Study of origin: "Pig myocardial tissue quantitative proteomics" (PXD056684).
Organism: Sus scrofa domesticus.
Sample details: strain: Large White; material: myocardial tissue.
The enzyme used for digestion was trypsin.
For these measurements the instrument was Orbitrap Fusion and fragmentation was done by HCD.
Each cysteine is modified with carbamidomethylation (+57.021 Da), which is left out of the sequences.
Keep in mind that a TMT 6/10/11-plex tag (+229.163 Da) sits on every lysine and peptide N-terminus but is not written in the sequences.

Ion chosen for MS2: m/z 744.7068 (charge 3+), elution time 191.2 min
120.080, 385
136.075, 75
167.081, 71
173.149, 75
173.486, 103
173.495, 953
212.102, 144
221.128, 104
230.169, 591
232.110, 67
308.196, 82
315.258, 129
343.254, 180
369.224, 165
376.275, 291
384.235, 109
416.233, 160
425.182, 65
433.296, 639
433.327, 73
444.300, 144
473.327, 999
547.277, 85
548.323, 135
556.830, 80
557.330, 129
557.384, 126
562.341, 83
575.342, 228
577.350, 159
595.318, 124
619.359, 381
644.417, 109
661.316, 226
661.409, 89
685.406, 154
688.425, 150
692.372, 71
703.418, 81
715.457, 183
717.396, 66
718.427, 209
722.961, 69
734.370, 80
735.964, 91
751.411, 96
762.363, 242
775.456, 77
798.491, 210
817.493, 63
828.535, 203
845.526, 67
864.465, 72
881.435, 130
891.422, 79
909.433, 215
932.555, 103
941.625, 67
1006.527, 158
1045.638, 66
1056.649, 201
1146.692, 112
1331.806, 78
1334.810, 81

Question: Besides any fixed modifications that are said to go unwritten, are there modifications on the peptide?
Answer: No reportable modification.

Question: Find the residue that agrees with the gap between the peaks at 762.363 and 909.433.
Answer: Between the peaks lies a gap of 147.070, matching phenylalanine (F), for which the residue mass is 147.068.

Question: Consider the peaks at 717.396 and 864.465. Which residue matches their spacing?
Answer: That is a gap of 147.069, so it matches phenylalanine (F) (residue mass 147.068).

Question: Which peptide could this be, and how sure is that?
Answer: ADMNTFPNFTFEDPK
Confidence: high

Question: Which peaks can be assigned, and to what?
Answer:
F immonium 120.080
whole tag 230.169
y1 376.275
b2 416.233
y2 473.327
b3 547.277
b4 661.316
y4 717.396
a5 734.370
b5 762.363
y5 864.465
a6 881.435
b6-H2O 891.422
b6 909.433
Probably mixed in: LTLSALLDGK (2+), giving y2 433.296, b2 444.300, y3 548.323, b3 557.384, b4 644.417, y4 661.409, b5 715.457, b6 828.535, y6 845.526, y7 932.555, b7 941.625, y8 1045.638, b8 1056.649, y9 1146.692